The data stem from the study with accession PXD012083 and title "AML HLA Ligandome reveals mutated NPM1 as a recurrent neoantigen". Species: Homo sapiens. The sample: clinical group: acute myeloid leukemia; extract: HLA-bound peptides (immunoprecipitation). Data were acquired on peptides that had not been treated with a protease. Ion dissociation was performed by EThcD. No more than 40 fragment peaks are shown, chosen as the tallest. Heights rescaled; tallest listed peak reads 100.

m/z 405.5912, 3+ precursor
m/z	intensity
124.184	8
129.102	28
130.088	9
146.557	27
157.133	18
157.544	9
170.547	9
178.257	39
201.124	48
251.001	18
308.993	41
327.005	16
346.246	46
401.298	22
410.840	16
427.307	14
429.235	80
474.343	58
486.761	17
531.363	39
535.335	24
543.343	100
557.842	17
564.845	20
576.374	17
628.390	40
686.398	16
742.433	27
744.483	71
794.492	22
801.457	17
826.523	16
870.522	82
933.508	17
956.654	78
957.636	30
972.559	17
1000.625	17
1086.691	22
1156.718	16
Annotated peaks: 628.390 is z5; 742.433 is z7 +GG; 870.522 is z8 +K; 201.124 is b2 +SL; 346.246 is c3 +SLK; 474.343 is c4 +K; 531.363 is c5 +G; 744.483 is c7 +GR; 543.343 is c10^2 +LVE; 129.102 is y1-H2O; 130.088 is y1-NH3
Peptide: SLKKGGRLVEK
Confidence: 99%
Next best: none close
Modifications: none; Molecular formula: C53H99N17O15; Monoisotopic mass: 1213.7507 Da; Explained intensity: 45%; Bond coverage: 7 of 10; Taxon: Homo sapiens; Measured neutral mass: 1213.752 Da; Order not fixed by the main ion series: S1-L2, L8-E10